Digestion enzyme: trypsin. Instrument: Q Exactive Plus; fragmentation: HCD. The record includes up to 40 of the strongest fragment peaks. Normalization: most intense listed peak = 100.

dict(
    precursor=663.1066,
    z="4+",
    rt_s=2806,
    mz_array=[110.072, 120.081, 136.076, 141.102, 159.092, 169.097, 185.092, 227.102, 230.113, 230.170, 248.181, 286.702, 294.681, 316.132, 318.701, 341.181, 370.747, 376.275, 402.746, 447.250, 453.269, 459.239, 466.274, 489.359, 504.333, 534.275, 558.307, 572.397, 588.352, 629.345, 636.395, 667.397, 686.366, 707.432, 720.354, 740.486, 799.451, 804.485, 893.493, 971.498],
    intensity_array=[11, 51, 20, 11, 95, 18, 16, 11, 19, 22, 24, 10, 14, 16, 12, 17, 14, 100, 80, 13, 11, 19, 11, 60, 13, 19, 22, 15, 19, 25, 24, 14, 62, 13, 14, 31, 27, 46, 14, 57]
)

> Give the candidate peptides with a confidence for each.
[TMT6plex]-NDVAGLGDWTQTGVTTPAM[Oxidation]LK[TMT6plex]
P(correct): 0.99

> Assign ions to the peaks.
internal PA-CO	141.102
imm(W)	159.092
internal PA	169.097
internal TQ	230.113
intact tag	230.170
y_3-CH4SO^2	286.702
internal PAM[Oxidation]	316.132
y_3^2	318.701
y_5-CH4SO^2	370.747
y_1	376.275
y_5^2	402.746
y_6^2	453.269
b_2	459.239
y_2	489.359
b_3	558.307
y_3-CH4SO	572.397
b_4	629.345
y_3	636.395
b_5	686.366
y_4	707.432
y_5-CH4SO	740.486
b_6	799.451
y_5	804.485
b_8	971.498

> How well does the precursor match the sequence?
Calculated m/z 663.1044 implies an error of +3.3 ppm.